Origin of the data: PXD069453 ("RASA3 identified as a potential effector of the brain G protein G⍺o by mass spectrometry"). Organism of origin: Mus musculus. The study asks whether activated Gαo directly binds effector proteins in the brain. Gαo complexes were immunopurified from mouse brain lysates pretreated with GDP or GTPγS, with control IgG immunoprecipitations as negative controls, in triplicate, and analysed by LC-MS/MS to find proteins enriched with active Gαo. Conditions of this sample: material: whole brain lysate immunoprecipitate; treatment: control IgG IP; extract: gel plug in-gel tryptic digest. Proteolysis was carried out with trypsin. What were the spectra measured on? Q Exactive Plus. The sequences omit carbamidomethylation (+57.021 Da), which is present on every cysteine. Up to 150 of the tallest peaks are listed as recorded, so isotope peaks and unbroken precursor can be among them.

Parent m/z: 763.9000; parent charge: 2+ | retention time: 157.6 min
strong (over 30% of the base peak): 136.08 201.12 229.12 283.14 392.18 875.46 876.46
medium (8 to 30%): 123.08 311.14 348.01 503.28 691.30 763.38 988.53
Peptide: DIYFLPFQDQLK (probable, 90%)
Backbone bonds with an ion: 4 of 11
Species: Mus musculus
Measured neutral mass: 1525.785 Da
Residues the ladder does not order: D1-I2, F4-L5, P6-Q8, D9-K12
Fragment matches:
ion	m/z
Imm-Y	136.08
a2	201.12
b2	229.12
internal-YF-CO	283.14
internal-YF	311.14
b3	392.18
y4	503.28
y7	875.46
y7 iso1	876.46